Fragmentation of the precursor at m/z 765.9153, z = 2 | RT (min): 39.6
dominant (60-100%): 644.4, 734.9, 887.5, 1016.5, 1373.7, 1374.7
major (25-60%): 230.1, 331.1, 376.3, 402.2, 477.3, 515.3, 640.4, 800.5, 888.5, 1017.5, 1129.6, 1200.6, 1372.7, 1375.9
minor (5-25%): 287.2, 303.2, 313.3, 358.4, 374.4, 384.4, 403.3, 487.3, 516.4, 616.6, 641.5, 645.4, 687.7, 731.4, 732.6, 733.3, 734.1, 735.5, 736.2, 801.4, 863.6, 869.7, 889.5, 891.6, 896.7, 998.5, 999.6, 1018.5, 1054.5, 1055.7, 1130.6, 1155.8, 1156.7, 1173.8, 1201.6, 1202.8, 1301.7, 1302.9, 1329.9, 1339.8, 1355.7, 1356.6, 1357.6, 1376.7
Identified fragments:
  376.3 y1+ +K(+229.16)
  477.3 y2+ +T
  640.4 y3+ +Y
  800.5 y4+ +C(+57.02)
  887.5 y5+ +S
  1016.5 y6+ +E
  1129.6 y7+ +I
  1200.6 y8+ +A
  402.2 b2+ +(+229.16)-TA
  515.3 b3+ +I
  644.4 b4+ +E
  731.4 b5+ +S
  1054.5 b7+ +C(+57.02)Y
  303.2 a1+
  374.4 a2+
  487.3 a3+
  403.3 b2+ isotope
  516.4 b3+ isotope
  641.5 y3+ isotope
  645.4 b4+ isotope
  801.4 y4+ isotope
  888.5 y5+ isotope
  1017.5 y6+ isotope
  1130.6 y7+ isotope
  1201.6 y8+ isotope
Peptide call: (+229.16)-TAIESC(+57.02)YTK(+229.16), 0.99
Formula: C61[13C]8H113N13[15N]2O21S | Calculated monoisotopic mass: 1529.8165 Da | Precursor error: -0.3 ppm | Explained intensity: 51% | Bond coverage: 8 of 8 | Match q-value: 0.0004 | Order not shown by the fragments: none

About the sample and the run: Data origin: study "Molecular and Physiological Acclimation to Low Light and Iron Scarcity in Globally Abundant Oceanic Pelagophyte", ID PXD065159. The origin of the sample is Pelagomonas calceolata. Recorded for this sample: strain: CCMP1756; material: cells; medium: Aquil synthetic seawater; mixed conditions: iron replete, deplete and resupply at high and low light, day and night, plus pooled reference; fraction: 9. Digested with trypsin. Instrument = LTQ Orbitrap Velos; fragmentation = CID. The fragment scans are low resolution (about ±0.5 m/z).